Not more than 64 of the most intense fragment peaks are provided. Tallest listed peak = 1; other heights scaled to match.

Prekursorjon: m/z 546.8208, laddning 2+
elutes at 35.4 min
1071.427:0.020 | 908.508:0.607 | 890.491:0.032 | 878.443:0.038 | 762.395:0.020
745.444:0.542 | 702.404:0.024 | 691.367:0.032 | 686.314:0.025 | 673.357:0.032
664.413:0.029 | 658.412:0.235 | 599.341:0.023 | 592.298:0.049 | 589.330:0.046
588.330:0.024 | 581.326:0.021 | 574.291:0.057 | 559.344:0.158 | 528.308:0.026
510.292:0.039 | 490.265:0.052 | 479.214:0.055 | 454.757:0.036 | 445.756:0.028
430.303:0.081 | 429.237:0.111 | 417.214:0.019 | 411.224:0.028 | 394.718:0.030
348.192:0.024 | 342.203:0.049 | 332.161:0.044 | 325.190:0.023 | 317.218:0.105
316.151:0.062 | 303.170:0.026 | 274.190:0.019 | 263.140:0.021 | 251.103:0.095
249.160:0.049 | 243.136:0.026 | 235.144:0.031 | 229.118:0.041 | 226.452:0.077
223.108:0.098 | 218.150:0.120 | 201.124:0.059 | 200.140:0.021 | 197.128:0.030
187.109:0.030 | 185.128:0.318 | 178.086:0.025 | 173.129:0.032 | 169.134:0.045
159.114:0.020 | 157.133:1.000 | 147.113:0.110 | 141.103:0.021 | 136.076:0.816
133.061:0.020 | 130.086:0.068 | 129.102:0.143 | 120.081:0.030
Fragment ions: 129.102 is y1-18; 130.086 is y1-17; 136.076 is imm Y; 147.113 is y1; 157.133 is a2; 159.114 is internal SV-28; 185.128 is b2; 187.109 is internal SV; 200.140 is y2-18; 201.124 is y2-17; 218.150 is y2; 223.108 is internal YS-28; 229.118 is internal VE; 243.136 is internal EL; 251.103 is internal YS; 316.151 is internal SVE; 317.218 is y3; 342.203 is internal VEL; 348.192 is b3; 417.214 is b4-18; 429.237 is internal SVEL; 430.303 is y4; 445.756 is y8-18(2+); 454.757 is y8(2+); 479.214 is internal YSVE; 559.344 is y5; 658.412 is y6; 745.444 is y7; 890.491 is y8-18; 908.508 is y8
Putative peptide: ALYSVELVAK
Match confidence: 99%
PTMs: none
Elemental formula: C51H85N11O15
Theoretical neutral mass: 1091.6227 Da
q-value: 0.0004
Residues the ladder does not order: A1-L2

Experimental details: The study examines the function of DivIVA-domain proteins of Mycobacterium smegmatis, here the interaction partners of Msm5083 in lipid biogenesis. Anti-FLAG immunoprecipitates from a strain expressing 3XFLAG-tagged Msm5083 and from a control strain carrying the empty 3XFLAG vector, both grown 12 h, were compared in four biological replicates each. Sample details: organism: Mycobacterium smegmatis; material: cell lysate immunoprecipitate; treatment: anti-FLAG pull-down; time: 12 h growth. The digest was prepared with trypsin. The instrument was orbitrap, and the fragmentation method was HCD.